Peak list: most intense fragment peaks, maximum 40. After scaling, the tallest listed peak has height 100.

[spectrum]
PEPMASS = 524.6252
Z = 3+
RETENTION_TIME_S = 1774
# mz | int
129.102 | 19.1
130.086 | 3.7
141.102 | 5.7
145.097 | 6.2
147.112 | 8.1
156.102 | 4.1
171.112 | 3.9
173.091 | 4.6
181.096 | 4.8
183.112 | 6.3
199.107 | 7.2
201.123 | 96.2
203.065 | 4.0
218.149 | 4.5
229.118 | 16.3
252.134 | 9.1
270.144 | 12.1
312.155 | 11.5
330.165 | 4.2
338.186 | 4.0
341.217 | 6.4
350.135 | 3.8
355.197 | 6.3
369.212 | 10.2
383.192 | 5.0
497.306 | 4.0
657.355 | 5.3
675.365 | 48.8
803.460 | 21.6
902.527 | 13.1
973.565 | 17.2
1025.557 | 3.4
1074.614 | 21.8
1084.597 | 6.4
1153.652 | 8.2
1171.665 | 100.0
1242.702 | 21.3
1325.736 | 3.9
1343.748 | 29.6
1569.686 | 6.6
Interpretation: DLTAPTAVKPTTSAAK
Reliability: very strong, 99%
PTMs: none | Theoretical neutral mass: 1570.8566 Da | Mass error: -1.8 ppm | Intensity explained: 91% | Precursor neutral mass: 1570.854 Da
Peaks accounted for: [(129.102, "y1-H2O"), (130.086, "y1-NH3"), (145.097, "y3++"), (147.112, "y1"), (171.112, "internal AV"), (173.091, "internal TA"), (181.096, "internal PT-H2O"), (199.107, "internal PT"), (201.123, "a2"), (218.149, "y2"), (229.118, "b2"), (252.134, "internal TAP-H2O"), (270.144, "internal TAP"), (312.155, "b3-H2O"), (330.165, "b3"), (338.186, "y7++"), (369.212, "internal PTAV"), (383.192, "b4-H2O"), (497.306, "internal PTAVK"), (657.355, "y7-H2O"), (675.365, "y7"), (803.460, "y8"), (902.527, "y9"), (973.565, "y10"), (1074.614, "y11"), (1153.652, "y12-H2O"), (1171.665, "y12"), (1242.702, "y13"), (1325.736, "y14-H2O"), (1343.748, "y14")]

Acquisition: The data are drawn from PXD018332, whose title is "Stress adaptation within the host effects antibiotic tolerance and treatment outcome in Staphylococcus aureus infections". The sample was sourced from Staphylococcus aureus. Insoluble protein fraction digested with trypsin by microwave-assisted digestion (60°C, 30 min), dried, dissolved in 0.1% formic acid; nanoAcquity UPLC coupled to Q Exactive, HCD fragmentation. Sample details: extract: insoluble protein fraction, trypsin digest. Peptides were generated by digestion with trypsin. Instrument for these spectra: Q Exactive.